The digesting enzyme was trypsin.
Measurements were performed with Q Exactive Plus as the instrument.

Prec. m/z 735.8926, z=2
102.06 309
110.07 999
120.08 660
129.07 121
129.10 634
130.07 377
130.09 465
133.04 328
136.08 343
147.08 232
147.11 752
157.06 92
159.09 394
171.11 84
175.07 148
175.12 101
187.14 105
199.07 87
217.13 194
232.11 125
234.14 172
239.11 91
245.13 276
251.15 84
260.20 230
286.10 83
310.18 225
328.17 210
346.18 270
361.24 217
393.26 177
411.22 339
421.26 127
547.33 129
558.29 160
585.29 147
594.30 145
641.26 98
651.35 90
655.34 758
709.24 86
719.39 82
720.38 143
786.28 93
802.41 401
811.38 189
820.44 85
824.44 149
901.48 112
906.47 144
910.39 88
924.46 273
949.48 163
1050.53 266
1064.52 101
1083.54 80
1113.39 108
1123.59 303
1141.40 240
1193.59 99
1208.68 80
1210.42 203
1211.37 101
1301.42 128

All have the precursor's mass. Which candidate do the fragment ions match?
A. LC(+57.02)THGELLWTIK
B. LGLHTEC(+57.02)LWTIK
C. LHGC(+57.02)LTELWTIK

B, sequence LGLHTEC(+57.02)LWTIK.

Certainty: high, 99%
Interpreted peaks: 102.06 (E immonium), 110.07 (H immonium), 129.10 (y1-H2O), 130.09 (y1-NH3), 133.04 (C(cam) immonium), 147.11 (y1), 159.09 (W immonium), 171.11 (b2), 260.20 (y2), 361.24 (y3), 393.26 (a4), 421.26 (b4), 547.33 (y4), 585.29 (y9-H2O++), 594.30 (y9++), 651.35 (b6), 811.38 (b7), 820.44 (y6), 924.46 (b8), 949.48 (y7), 1050.53 (y8)